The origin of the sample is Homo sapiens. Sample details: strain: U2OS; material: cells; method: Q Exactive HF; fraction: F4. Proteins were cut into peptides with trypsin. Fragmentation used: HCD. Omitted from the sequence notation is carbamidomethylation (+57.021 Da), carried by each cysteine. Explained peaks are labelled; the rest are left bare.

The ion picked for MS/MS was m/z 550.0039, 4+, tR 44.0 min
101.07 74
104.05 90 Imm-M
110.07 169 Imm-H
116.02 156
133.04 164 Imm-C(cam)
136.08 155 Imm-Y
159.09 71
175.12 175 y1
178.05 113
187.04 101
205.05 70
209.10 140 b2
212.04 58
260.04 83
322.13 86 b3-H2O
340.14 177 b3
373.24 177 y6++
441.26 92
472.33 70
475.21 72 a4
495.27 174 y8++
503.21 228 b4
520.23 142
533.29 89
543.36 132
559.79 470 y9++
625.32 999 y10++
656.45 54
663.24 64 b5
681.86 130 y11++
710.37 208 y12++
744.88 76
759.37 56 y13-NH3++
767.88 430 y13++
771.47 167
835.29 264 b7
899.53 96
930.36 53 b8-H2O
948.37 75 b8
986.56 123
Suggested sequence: HAMYCN[Deamidated]GLMEEDTVLTRR
Match confidence: 0.99
Competing matches: none
Modifications: deamidation on N6
Calculated monoisotopic mass: 2195.9762 Da
Precursor error: +4.7 ppm
Cleavages seen: 11 of 17
Protein: BRCA1-A complex subunit RAP80 (UIMC1, Q96RL1)
Location: 520-537
Organism: Homo sapiens
Measured neutral mass: 2195.986 Da
Order not shown by the fragments: H1-A2, E11-D12, T13-R17